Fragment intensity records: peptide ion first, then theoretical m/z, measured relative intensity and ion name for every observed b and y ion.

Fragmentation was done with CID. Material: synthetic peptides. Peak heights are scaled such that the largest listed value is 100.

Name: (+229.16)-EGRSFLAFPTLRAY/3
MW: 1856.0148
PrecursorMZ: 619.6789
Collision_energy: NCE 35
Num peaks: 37
253.12 5 y2
286.67 11 b3(2+)
312.18 3 y5(2+)
330.19 8 b4(2+)
359.21 10 b1
360.71 14 y6(2+)
403.72 17 b5(2+)
409.22 5 y3
416.23 5 b2
434.24 10 y7(2+)
460.26 24 b6(2+)
469.76 3 y8(2+)
495.78 40 b7(2+)
522.30 16 y4
526.30 8 y9(2+)
569.32 100 b8(2+)
572.34 13 b3
599.83 60 y10(2+)
623.35 6 y5
643.35 5 y11(2+)
659.37 13 b4
668.37 40 b10(2+)
720.40 98 y6
721.40 44 y12(2+)
724.91 17 b11(2+)
749.91 43 y13(2+)
802.96 3 b12(2+)
806.44 11 b5
838.48 3 b13(2+)
867.47 24 y7
919.52 5 b6
938.51 21 y8
990.56 11 b7
1051.59 6 y9
1137.63 8 b8
1198.66 5 y10
1285.69 5 y11

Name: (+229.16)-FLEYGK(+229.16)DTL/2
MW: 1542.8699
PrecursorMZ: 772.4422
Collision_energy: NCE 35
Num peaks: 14
377.24 9 b1
490.32 7 b2
584.33 2 y8(2+)
598.86 6 b6(2+)
619.37 18 b3
656.37 100 b7(2+)
705.43 2 y4
706.89 11 b8(2+)
762.46 6 y5
782.43 4 b4
839.45 2 b5
925.52 17 y6
1054.56 9 y7
1167.65 10 y8

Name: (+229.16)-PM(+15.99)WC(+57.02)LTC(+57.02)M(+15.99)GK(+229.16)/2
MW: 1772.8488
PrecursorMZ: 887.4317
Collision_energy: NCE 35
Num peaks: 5
376.28 50 y1
580.33 100 y3
740.36 50 y4
841.41 100 y5
1114.53 50 y7

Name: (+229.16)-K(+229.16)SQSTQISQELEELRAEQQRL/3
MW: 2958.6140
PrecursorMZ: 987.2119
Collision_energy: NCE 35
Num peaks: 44
416.26 18 y3
450.75 18 y7(2+)
495.80 9 b5(2+)
507.30 64 y8(2+)
544.32 100 y4
559.83 45 b6(2+)
571.82 55 y9(2+)
587.43 45 b1
616.37 55 b7(2+)
636.34 18 y10(2+)
659.89 27 b8(2+)
673.36 18 y5
674.46 9 b2
692.88 55 y11(2+)
723.92 45 b9(2+)
744.40 73 y6
757.40 18 y12(2+)
788.44 55 b10(2+)
802.52 27 b3
821.43 9 y13(2+)
844.98 55 b11(2+)
864.95 27 y14(2+)
889.55 18 b4
900.50 27 y7
909.50 55 b12(2+)
921.49 73 y15(2+)
974.03 18 b13(2+)
1013.59 9 y8
1030.57 36 b14(2+)
1036.04 18 y17(2+)
1079.56 27 y18(2+)
1108.62 45 b15(2+)
1118.66 36 b6
1143.59 27 y19(2+)
1187.10 27 y20(2+)
1208.66 100 b17(2+)
1231.74 18 b7
1272.69 27 b18(2+)
1318.77 18 b8
1336.72 27 b19(2+)
1384.75 18 y11
1575.87 18 b10
1818.00 18 b12
1947.04 9 b13